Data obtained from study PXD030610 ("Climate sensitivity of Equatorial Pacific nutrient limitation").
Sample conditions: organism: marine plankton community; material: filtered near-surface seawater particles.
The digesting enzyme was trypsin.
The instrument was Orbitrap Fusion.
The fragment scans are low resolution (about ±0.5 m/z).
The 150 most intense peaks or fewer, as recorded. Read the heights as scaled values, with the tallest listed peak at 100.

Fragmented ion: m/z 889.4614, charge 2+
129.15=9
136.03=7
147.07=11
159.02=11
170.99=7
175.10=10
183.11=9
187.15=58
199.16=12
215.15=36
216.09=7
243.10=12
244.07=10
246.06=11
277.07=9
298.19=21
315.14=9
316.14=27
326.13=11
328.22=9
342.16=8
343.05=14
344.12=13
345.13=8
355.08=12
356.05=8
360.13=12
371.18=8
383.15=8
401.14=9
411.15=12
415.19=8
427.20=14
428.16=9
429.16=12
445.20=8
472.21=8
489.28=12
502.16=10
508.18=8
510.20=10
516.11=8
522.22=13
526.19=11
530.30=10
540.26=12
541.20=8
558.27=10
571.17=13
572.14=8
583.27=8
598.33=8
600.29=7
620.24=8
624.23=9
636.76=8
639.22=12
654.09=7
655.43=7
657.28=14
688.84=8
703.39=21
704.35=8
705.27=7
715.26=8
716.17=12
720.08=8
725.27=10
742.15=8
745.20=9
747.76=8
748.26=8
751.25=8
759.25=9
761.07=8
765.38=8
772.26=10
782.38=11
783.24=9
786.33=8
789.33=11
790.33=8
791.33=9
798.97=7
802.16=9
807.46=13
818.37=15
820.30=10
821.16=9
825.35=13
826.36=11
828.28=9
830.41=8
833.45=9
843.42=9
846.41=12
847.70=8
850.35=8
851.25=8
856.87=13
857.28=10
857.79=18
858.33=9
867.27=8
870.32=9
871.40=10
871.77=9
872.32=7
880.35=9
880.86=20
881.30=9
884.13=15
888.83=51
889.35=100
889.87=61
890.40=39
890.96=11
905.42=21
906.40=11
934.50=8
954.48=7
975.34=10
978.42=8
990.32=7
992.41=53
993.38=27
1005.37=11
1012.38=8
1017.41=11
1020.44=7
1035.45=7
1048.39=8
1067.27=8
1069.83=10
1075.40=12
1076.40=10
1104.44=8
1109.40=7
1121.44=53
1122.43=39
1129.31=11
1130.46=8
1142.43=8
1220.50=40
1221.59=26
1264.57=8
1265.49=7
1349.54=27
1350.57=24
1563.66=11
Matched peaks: 147.07: y1; 489.28: y4; 703.39: y6; 818.37: y7; 905.42: y8; 992.41: y9; 1121.44: y10; 1220.50: y11; 1349.54: y12; 1563.66: y14; 782.38: y14^2; 215.15: b2; 316.14: b3; 429.16: b4; 558.27: b5; 657.28: b6; 786.33: b7; 1075.40: b10; 243.10: y2-NH3; 472.21: y4-NH3; 1104.44: y10-NH3; 298.19: b3-H2O; 411.15: b4-H2O; 540.26: b5-H2O; 639.22: b6-H2O; 187.15: a2; 530.30: a5; 880.86: p-H2O^2; 704.35: y6+i; 906.40: y8+i; 993.38: y9+i; 1076.40: b10+i; 1122.43: y10+i; 1221.59: y11+i; 1350.57: y12+i
Peptide: TITLEVESSDTIDNLK [0.99]
Mass error: +5.0 ppm | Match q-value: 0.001